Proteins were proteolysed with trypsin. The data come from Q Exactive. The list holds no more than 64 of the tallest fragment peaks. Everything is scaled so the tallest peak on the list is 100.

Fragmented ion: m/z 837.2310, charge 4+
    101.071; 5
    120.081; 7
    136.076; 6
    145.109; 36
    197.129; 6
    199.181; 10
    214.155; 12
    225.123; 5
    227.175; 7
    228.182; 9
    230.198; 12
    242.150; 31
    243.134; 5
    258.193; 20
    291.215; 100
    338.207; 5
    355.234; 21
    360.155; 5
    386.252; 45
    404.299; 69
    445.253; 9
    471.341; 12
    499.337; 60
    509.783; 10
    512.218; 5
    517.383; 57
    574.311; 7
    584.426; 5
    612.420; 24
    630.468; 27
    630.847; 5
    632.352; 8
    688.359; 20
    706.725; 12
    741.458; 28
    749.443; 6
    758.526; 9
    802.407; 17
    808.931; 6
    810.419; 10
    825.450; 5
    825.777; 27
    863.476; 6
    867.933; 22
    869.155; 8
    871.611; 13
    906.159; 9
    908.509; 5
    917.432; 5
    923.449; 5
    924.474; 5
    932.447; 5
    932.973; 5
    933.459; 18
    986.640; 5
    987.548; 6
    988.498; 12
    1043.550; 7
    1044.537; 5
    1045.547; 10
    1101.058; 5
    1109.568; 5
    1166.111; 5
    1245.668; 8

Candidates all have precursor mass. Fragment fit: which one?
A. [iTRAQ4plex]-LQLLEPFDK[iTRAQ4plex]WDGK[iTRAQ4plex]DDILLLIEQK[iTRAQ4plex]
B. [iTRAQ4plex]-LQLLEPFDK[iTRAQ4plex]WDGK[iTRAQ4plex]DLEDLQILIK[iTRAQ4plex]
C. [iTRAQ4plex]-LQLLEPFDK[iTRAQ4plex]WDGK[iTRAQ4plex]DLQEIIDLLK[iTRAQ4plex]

Final answer: B, [iTRAQ4plex]-LQLLEPFDK[iTRAQ4plex]WDGK[iTRAQ4plex]DLEDLQILIK[iTRAQ4plex].

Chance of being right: 0.99
Annotated peaks: 101.071 is Q immonium; 120.081 is F immonium; 145.109 is intact tag; 199.181 is internal-LL-CO; 214.155 is internal-QL-CO; 225.123 is internal-LE-H2O; 227.175 is internal-LL; 230.198 is a1; 242.150 is internal-QL; 243.134 is internal-LE; 258.193 is b1; 291.215 is y1; 355.234 is internal-QLL; 360.155 is internal-PFD; 386.252 is b2; 404.299 is y2; 445.253 is internal-DGK[iTRAQ4plex]; 471.341 is a3; 499.337 is b3; 517.383 is y3; 574.311 is internal-DK[iTRAQ4plex]W; 584.426 is a4; 612.420 is b4; 630.468 is y4; 632.352 is internal-PFDK[iTRAQ4plex]; 706.725 is b14+++; 741.458 is b5; 749.443 is y15+++; 758.526 is y5; 825.777 is b17+++; 863.476 is b18+++; 869.155 is y18+++; 871.611 is y6; 906.159 is b19+++; 933.459 is internal-PFDK[iTRAQ4plex]WD; 986.640 is y7